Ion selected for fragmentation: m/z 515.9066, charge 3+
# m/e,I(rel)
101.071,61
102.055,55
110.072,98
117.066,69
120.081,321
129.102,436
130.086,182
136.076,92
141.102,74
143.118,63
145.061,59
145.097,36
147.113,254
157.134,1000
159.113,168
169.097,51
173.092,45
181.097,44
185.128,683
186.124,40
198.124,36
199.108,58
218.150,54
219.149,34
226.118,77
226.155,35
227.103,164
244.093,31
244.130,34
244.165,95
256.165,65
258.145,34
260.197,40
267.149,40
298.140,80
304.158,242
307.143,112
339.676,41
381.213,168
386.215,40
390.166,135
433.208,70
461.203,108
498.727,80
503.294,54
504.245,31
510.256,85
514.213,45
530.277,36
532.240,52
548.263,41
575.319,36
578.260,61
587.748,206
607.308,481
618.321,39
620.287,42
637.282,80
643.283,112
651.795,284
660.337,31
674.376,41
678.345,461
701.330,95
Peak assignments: y1-18 (129.102); imm. F (120.081); y9^2+ (651.795); y1 (147.113); y1-17 (130.086); y9-17^2+ (643.283); y2 (307.143); y10^2+ (701.330); b3-18 (226.118); a2 (117.066); b2 (145.061); b10^2+ (620.287); b3 (244.130)
Call: GSVFFRNC(+57.02)RDC(+57.02)K [0.90]
Modified residues: carbamidomethylation on C8 and carbamidomethylation on C11
Elemental formula: C64H100N22O19S2
Calculated monoisotopic mass: 1544.6977 Da
Backbone bonds with an ion: 4 of 11
Protein: Protein XRP2 (Rp2, Q9EPK2)
Protein positions: 95-106
Measured neutral mass: 1544.698 Da
Residues the ladder does not order: G1-S2, F4-D10

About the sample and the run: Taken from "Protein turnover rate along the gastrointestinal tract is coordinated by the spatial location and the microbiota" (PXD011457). The sample was sourced from Mus musculus. Sample details: fraction: SAX fraction pH 11. Protease used: trypsin. Precursor fragmentation: HCD.